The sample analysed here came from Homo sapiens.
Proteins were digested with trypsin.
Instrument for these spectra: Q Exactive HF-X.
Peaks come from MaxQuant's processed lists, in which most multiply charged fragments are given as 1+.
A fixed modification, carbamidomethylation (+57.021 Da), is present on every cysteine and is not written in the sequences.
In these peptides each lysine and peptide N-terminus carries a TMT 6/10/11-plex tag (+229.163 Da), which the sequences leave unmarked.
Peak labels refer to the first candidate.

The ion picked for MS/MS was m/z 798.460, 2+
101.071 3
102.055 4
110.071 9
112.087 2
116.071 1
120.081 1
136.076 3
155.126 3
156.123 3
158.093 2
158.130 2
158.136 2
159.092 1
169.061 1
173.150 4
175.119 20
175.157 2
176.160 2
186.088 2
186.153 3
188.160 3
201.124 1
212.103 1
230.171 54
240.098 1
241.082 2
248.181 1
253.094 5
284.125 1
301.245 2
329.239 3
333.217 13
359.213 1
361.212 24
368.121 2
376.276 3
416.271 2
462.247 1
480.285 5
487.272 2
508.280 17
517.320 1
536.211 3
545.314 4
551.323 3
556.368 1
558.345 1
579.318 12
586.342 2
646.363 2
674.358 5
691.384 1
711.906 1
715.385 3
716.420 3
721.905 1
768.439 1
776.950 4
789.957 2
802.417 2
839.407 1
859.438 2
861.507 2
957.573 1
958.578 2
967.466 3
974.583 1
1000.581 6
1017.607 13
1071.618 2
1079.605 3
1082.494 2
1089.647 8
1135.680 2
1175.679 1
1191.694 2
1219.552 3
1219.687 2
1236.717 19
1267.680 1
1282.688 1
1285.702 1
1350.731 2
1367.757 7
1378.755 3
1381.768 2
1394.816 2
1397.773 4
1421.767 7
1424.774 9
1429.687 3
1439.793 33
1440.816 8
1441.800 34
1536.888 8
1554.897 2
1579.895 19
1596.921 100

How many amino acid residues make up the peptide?
9 amino acid residues.

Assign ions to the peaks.
175.119 y1 +R, 462.247 y3 +TW, 1017.607 y6 +PTK, 361.212 b1 +M, 508.280 b2 +F, 579.318 b3 +A, 158.093 y1-NH3, 1000.581 y6-NH3, 1071.618 y7-NH3, 333.217 a1, 480.285 a2, 551.323 a3, 556.368 PTK internal, 112.087 Imm-R-NH3, 120.081 Imm-F, 159.092 Imm-W, 230.171 cleaved tag

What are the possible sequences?
MFAPTKTWR, probability 90%

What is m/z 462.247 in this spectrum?
That peak, m/z 462.247, is y3: the last 3 residues (TWR), charge 1+.

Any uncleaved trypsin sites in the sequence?
Yes; the enzyme missed 1, after K6.

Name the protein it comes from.
Large ribosomal subunit protein uL4 (RPL4, P36578), residues 101 to 109.